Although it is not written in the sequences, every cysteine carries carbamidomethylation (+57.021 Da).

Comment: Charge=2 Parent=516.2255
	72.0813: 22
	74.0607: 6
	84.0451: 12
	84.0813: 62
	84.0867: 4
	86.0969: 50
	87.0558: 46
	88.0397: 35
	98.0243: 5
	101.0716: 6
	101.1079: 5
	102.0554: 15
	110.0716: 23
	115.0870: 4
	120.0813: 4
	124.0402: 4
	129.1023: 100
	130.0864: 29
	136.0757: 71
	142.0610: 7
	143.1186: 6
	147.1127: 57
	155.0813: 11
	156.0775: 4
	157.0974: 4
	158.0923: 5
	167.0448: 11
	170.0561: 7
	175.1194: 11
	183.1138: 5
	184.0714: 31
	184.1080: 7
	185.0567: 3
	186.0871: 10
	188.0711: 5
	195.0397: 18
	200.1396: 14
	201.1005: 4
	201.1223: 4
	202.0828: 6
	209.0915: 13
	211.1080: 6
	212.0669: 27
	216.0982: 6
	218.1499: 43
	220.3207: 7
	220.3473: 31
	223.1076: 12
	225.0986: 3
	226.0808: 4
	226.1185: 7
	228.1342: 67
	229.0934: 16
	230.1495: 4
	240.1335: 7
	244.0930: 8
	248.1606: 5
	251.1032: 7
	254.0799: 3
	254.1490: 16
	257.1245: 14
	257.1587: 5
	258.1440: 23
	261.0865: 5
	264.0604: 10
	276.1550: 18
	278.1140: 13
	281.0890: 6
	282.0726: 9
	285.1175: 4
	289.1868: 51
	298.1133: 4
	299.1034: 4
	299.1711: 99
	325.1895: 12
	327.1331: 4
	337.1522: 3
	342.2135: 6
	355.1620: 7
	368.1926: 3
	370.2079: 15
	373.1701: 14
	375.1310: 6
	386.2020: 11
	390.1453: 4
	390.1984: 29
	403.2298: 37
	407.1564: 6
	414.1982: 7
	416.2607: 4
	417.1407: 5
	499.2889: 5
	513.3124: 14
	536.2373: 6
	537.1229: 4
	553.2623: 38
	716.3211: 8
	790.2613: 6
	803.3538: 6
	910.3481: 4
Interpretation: NNSYYNEK
Estimated confidence: 0.99
Not ruled out: none close
Elemental formula: C44H62N12O17; Theoretical neutral mass: 1030.4356 Da; Matched intensity: 38%; Backbone bonds with an ion: 6 of 7; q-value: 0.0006; Source protein: Putative cell division cycle ATPase (PF07_0047, P46468); Residues the ladder does not order: none
Explained peaks:
- 147.1127: y(1)
- 276.1550: y(2)
- 390.1984: y(3)
- 553.2623: y(4)
- 716.3211: y(5)
- 803.3538: y(6)
- 229.0934: b(2)
- 129.1023: y(1)-18
- 130.0864: y(1)-17
- 258.1440: y(2)-18
- 373.1701: y(3)-17
- 536.2373: y(4)-17
- 212.0669: b(2)-17
- 298.1133: b(3)-18
- 87.0558: a(1)
- 201.1005: a(2)
- 407.1564: int. YNE
- 84.0451: immonium E-18
- 84.0813: immonium K-17
- 101.1079: immonium K
- 102.0554: immonium E
- 136.0757: immonium Y

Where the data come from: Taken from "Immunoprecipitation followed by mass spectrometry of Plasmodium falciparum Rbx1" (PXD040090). Sample source (organism): Plasmodium falciparum 3D7. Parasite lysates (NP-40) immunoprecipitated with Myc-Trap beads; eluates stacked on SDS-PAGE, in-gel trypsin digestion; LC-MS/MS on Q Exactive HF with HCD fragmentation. Experimental condition: genotype: episomal PfRbx1-myc expression; treatment: Myc-Trap immunoprecipitation; extract: anti-Myc immunoprecipitate eluate. Protein cleavage by trypsin. Spectra from Q Exactive HF, fragmentation method HCD.